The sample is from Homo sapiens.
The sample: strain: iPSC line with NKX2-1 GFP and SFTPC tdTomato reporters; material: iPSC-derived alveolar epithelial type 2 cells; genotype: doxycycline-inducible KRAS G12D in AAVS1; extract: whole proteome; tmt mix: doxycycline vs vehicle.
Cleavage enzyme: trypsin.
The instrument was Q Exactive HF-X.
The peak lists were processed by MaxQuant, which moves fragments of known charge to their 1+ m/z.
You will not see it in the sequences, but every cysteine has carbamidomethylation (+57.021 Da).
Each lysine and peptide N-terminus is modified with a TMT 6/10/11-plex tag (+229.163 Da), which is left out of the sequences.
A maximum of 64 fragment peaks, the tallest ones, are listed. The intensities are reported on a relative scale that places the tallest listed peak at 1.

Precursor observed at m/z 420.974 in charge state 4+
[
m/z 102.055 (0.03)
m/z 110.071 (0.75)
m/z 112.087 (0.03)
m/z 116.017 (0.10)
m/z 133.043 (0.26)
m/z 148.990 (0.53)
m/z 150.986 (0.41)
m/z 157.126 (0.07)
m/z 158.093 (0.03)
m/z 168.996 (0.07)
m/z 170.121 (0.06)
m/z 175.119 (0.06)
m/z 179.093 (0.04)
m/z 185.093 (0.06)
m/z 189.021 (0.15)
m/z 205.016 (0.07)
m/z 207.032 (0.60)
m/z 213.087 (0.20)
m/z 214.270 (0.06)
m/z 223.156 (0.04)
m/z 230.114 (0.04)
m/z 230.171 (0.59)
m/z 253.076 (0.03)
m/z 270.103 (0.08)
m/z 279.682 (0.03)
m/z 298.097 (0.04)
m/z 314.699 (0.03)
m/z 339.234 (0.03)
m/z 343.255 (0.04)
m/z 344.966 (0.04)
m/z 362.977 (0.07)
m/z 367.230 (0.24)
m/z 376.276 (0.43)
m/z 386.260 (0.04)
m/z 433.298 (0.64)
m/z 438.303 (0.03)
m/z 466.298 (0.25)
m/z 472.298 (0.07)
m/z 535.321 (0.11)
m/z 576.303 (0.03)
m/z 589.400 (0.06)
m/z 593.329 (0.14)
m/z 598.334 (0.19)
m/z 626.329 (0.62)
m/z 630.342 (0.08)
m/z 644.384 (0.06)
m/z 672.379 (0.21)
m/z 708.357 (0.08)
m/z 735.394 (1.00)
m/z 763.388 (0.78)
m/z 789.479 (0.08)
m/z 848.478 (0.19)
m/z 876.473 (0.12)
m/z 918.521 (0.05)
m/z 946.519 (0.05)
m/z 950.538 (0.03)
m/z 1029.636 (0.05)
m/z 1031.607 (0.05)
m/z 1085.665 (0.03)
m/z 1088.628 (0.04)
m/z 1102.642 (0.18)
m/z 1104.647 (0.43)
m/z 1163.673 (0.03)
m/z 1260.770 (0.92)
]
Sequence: HVCHIPDCGK - 0.99
PTMs: only the fixed ones; Calculated monoisotopic mass: 1679.8642 Da; Share of listed intensity explained: 53%; Cleavages seen: 9 of 9; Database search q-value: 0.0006; Protein match: Transcription factor Sp2 (SP2, Q02086); Protein positions: 525-534; Taxon: Homo sapiens; Precursor neutral mass: 1679.867 Da; Residues whose order the peaks leave open: none
Identified fragments: Imm-H at 110.07, Imm-C(cam) at 133.04, intact tag at 230.17, a1 at 339.23, b1 at 367.23, y1 at 376.28, y2 at 433.30, a2 at 438.30, b2 at 466.30, y3-NH3 at 576.30, y3 at 593.33, a3 at 598.33, b3 at 626.33, y4 at 708.36, a4 at 735.39, b4 at 763.39, a5 at 848.48, b5 at 876.47